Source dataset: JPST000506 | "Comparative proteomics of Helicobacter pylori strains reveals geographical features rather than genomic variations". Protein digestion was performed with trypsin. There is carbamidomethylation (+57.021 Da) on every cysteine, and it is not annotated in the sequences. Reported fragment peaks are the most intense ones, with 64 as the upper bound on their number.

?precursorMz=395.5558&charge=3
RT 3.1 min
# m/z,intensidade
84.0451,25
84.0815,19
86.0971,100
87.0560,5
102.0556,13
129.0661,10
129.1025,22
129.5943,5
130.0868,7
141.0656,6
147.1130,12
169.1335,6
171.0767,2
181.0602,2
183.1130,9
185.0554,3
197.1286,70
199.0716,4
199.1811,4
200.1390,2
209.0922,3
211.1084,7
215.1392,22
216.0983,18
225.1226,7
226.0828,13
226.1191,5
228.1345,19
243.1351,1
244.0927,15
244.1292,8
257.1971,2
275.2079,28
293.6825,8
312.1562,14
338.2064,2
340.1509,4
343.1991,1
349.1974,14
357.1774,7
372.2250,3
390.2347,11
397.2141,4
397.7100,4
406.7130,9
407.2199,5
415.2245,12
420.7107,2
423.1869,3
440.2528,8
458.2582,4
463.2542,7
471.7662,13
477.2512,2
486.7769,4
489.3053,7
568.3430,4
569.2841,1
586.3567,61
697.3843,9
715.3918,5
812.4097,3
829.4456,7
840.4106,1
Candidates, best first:
#1 ELLNEPVDKK: 0.99
Modified residues: none
Monoisotopic mass: 1183.6449 Da
Precursor mass error: +0.6 ppm
Share of listed intensity explained: 87%
Backbone bonds with an ion: 8 of 9
Assignments: 147.1130 = y1 | 275.2079 = y2 | 390.2347 = y3 | 489.3053 = y4 | 586.3567 = y5 | 293.6825 = y5^2 | 715.3918 = y6 | 829.4456 = y7 | 415.2245 = y7^2 | 471.7662 = y8^2 | 243.1351 = b2 | 129.1025 = y1-H2O | 130.0868 = y1-NH3 | 257.1971 = y2-H2O | 129.5943 = y2-NH3^2 | 372.2250 = y3-H2O | 568.3430 = y5-H2O | 697.3843 = y6-H2O | 349.1974 = y6-H2O^2 | 812.4097 = y7-NH3 | 406.7130 = y7-NH3^2 | 463.2542 = y8-NH3^2 | 225.1226 = b2-H2O | 338.2064 = b3-H2O | 102.0556 = a1 | 215.1392 = a2 | 169.1335 = internal PV-CO | 197.1286 = internal PV | 200.1390 = internal LN-CO | 216.0983 = internal NE-CO | 226.0828 = internal NE-H2O | 228.1345 = internal LN | 244.0927 = internal NE | 244.1292 = internal DK | 312.1562 = internal PVD | 343.1991 = internal VDK | 357.1774 = internal LNE | 440.2528 = internal PVDK | 84.0451 = Imm-E-H2O | 84.0815 = Imm-K-NH3 | 86.0971 = Imm-L/I | 87.0560 = Imm-N